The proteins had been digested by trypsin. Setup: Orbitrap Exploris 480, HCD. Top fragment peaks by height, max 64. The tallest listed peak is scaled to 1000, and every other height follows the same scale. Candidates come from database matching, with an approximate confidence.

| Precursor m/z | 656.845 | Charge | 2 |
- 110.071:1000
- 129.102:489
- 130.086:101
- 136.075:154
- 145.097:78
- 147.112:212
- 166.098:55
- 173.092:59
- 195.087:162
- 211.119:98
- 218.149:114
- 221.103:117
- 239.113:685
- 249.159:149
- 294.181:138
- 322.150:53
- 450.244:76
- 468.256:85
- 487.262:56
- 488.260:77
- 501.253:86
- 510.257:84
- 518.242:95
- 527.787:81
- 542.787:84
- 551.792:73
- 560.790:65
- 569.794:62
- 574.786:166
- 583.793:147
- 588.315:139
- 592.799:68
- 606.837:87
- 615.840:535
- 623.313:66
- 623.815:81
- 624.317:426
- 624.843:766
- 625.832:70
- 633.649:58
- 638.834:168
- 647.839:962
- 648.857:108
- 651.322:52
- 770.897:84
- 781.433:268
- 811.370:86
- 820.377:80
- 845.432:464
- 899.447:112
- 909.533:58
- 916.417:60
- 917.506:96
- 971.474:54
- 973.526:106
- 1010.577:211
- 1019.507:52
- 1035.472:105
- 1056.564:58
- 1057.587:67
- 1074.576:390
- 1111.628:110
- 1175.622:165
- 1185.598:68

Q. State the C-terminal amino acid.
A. The residue is lysine (K).

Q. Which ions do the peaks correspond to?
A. y1 = 147.112, y2 = 294.181, y4 = 488.260, y7 = 845.432, y8 = 973.526, y8++ = 487.262, y9 = 1074.576, y10 = 1175.622, y10++ = 588.315, b2 = 239.113, b4 = 468.256, b9 = 1019.507, b9++ = 510.257, b10++ = 583.793, y1-H2O = 129.102, y1-NH3 = 130.086, y7-CH4SO = 781.433, y8-CH4SO = 909.533, y9-CH4SO = 1010.577, y9-H2O = 1056.564, y10-CH4SO = 1111.628, b2-H2O = 221.103, b3-H2O = 322.150, b4-H2O = 450.244, b9-H2O++ = 501.253, b10-H2O++ = 574.786, a2 = 211.119, precursor-CH4SO++ = 624.843, precursor-H2O++ = 647.839, internal GH = 195.087, immonium H = 110.071

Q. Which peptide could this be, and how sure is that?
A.
  HTTKPLM[Oxidation]GHFK	almost certain

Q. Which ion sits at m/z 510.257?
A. It is b9++ at m/z 510.257: the first 9 residues (HTTKPLMGH), charge 2+.

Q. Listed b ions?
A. b2, b4, b9 and b10.